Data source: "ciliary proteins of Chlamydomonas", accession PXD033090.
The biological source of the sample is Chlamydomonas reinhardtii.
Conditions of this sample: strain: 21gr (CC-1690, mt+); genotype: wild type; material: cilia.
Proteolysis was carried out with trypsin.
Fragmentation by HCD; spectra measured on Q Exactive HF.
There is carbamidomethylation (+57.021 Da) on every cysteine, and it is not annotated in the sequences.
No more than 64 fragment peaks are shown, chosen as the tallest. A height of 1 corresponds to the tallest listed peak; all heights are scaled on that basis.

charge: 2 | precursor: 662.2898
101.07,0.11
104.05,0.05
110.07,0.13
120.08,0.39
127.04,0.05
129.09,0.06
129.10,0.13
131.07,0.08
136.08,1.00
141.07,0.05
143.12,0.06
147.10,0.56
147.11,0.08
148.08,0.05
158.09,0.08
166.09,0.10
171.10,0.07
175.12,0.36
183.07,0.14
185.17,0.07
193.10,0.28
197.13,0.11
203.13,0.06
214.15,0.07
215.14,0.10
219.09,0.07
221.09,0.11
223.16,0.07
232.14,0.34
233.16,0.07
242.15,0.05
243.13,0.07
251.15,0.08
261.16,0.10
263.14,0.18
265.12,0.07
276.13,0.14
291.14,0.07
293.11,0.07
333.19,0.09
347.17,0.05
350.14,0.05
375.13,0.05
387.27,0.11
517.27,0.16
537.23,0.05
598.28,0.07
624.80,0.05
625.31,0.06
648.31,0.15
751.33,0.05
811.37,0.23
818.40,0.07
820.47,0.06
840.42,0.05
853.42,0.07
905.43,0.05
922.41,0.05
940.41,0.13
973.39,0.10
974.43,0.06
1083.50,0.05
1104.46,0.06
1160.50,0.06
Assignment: YGYEYMGLN(+0.98)GR
Posterior probability: 98%
Other contenders: none in contention
Elemental formula: C59H82N14O19S
Calculated monoisotopic mass: 1322.5601 Da
Error: +3.7 ppm
Share of listed intensity explained: 40%
Order taken from the database: G7-L8
Interpreted peaks:
- imm. Y, 136.08
- y1, 175.12
- y2, 232.14
- a2, 193.10
- y7, 811.37
- y5, 517.27
- y6, 648.31
- y8, 940.41
- b2, 221.09
- y1-NH3, 158.09
- y10, 1160.50
- int(GYE), 350.14
- y3, 347.17
- y8-H2O, 922.41
- imm. M, 104.05